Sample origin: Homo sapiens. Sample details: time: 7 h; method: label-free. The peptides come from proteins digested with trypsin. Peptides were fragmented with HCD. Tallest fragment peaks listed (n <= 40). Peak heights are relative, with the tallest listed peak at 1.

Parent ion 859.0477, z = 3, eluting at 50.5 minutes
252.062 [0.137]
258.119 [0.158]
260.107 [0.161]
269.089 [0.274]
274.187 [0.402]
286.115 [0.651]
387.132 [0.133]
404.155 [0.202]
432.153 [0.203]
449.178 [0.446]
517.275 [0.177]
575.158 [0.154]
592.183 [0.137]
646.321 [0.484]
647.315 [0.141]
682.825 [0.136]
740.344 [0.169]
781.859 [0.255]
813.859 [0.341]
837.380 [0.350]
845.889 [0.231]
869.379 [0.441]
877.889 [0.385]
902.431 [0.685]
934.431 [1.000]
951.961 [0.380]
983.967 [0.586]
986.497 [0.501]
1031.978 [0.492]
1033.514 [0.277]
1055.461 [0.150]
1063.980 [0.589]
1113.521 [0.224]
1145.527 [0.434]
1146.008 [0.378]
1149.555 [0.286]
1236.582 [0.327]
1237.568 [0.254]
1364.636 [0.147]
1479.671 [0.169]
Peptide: NGNYC(+57.02)VLQM(+15.99)DQSYKPDENEVR
Assignment confidence: 99%
Elemental formula: C106H163N31O40S2
Bonds covered: 14 of 20
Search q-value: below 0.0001
Organism: Homo sapiens
Neutral mass: 2574.121 Da
Interpreted peaks:
  258.12 a3
  260.11 int(C(+57.02)V)
  269.09 b3-NH3
  274.19 y2
  286.12 b3
  432.15 b4-NH3
  449.18 b4
  517.28 y4
  592.18 b5-NH3
  646.32 y5
  682.83 y11 2+
  740.34 y12 2+
  781.86 y13-CH4SO 2+
  813.86 y13 2+
  845.89 y14-CH4SO 2+
  869.38 y14-NH3 2+
  877.89 y14 2+
  902.43 y15-CH4SO 2+
  934.43 y15 2+
  951.96 y16-CH4SO 2+
  983.97 y16 2+
  986.50 y8
  1031.98 y17-CH4SO 2+
  1055.46 y17-NH3 2+
  1063.98 y17 2+
  1113.52 y18-CH4SO 2+
  1145.53 y18 2+
  1149.56 y9
  1236.58 y10
  1364.64 y11
  1479.67 y12